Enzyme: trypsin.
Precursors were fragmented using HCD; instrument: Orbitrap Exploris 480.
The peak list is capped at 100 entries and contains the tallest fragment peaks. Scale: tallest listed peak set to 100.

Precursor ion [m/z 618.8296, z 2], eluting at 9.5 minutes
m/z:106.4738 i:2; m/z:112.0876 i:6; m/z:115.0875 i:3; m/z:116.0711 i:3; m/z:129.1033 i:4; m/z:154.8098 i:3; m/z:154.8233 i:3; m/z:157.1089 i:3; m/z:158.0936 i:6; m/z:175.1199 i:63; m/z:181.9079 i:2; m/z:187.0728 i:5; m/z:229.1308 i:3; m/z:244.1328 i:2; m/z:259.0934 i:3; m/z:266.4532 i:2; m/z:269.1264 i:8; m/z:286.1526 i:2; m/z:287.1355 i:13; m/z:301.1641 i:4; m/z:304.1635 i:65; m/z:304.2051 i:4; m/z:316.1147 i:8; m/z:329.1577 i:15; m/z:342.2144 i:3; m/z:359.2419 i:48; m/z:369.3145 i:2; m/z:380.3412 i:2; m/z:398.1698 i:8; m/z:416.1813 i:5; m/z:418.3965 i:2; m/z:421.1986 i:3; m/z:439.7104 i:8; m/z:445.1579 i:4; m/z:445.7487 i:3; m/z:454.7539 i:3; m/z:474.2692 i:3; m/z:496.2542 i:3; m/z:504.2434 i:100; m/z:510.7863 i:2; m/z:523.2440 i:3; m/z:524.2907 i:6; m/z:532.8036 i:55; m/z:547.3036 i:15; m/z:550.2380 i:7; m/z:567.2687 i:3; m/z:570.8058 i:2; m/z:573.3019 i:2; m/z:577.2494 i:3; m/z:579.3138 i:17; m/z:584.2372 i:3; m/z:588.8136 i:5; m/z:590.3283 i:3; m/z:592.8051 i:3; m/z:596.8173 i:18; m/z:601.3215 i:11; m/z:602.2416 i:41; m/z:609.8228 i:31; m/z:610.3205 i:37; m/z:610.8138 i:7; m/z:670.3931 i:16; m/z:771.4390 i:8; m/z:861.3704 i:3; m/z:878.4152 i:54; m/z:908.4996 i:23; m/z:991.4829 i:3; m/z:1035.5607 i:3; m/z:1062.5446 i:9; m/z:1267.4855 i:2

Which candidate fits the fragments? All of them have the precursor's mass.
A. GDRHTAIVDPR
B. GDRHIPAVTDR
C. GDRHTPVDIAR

C fits best. In terms of matched b and y ions, the counts are 9 for A, 7 for B and 14 for C.

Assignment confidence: 0.99
Fragment ions: y1 +R (175.1199), y3 +IA (359.2419), y4 +D (474.2692), y6 +PV (670.3931), y7 +T (771.4390), y8 +H (908.4996), y8++ (454.7539), y9++ +R (532.8036), b3 +GDR (329.1577), b5 +HT (567.2687), b8 +PVD (878.4152), b8++ (439.7104), b9++ +I (496.2542), b10 +A (1062.5446), y1-H2O (157.1089), y1-NH3 (158.0936), y2-NH3 (229.1308), y3-NH3 (342.2144), y8-H2O++ (445.7487), y9-NH3++ (524.2907), b5-NH3 (550.2380), a3 (301.1641), p-H2O++ (609.8228), p-NH3++ (610.3205), imm. R-NH3 (112.0876)